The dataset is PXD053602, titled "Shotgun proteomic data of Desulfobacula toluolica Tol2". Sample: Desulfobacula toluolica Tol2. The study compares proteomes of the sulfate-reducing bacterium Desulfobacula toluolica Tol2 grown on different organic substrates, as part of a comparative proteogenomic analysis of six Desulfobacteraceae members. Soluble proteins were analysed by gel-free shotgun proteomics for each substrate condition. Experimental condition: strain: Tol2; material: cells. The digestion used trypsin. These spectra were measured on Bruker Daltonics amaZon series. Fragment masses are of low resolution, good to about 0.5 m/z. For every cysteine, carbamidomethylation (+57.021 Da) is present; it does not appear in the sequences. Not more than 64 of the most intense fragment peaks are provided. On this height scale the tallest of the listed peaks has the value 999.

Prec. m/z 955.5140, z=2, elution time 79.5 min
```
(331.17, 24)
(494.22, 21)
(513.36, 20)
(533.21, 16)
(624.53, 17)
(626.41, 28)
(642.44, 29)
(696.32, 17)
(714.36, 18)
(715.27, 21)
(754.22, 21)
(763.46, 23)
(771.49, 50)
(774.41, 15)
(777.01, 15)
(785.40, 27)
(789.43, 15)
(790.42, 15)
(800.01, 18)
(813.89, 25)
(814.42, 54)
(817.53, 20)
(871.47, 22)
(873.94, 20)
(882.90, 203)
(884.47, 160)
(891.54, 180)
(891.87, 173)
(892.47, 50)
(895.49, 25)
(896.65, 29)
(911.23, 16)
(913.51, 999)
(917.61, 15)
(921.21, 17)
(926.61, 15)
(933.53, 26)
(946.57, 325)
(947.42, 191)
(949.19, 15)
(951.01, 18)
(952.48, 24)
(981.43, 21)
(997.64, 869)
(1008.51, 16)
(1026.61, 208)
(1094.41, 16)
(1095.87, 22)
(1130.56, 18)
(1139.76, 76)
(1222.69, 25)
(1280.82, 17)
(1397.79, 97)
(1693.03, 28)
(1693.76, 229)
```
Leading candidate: LGLTKEELLPQGHYIAK
Confidence: confident, 99%
Molecular formula: C88H144N22O25 | Share of listed intensity explained: 69% | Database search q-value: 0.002 | Taxon: Desulfobacula toluolica | Neutral mass: 1909.013 Da | Stretches of unproven order: L1-L3, P10-Q11, G12-H13
What each peak is:
```
(331.17, 24) y3+
(494.22, 21) y4+
(513.36, 20) b5+
(533.21, 16) n/a
(624.53, 17) n/a
(626.41, 28) n/a
(642.44, 29) b6+
(696.32, 17) n/a
(714.36, 18) n/a
(715.27, 21) n/a
(754.22, 21) n/a
(763.46, 23) y13++
(771.49, 50) b7+
(774.41, 15) n/a
(777.01, 15) n/a
(785.40, 27) n/a
(789.43, 15) n/a
(790.42, 15) n/a
(800.01, 18) n/a
(813.89, 25) y14++
(814.42, 54) n/a
(817.53, 20) n/a
(871.47, 22) n/a
(873.94, 20) n/a
(882.90, 203) b16++
(884.47, 160) b8+
(891.54, 180) n/a
(891.87, 173) n/a
(892.47, 50) n/a
(895.49, 25) y8-H2O+
(896.65, 29) y8-NH3+
(911.23, 16) n/a
(913.51, 999) y8+
(917.61, 15) n/a
(921.21, 17) n/a
(926.61, 15) n/a
(933.53, 26) n/a
(946.57, 325) precursor-H2O++
(947.42, 191) n/a
(949.19, 15) n/a
(951.01, 18) n/a
(952.48, 24) n/a
(981.43, 21) n/a
(997.64, 869) b9+
(1008.51, 16) n/a
(1026.61, 208) y9+
(1094.41, 16) n/a
(1095.87, 22) n/a
(1130.56, 18) n/a
(1139.76, 76) y10+
(1222.69, 25) b11+
(1280.82, 17) n/a
(1397.79, 97) y12+
(1693.03, 28) b15+
(1693.76, 229) n/a
```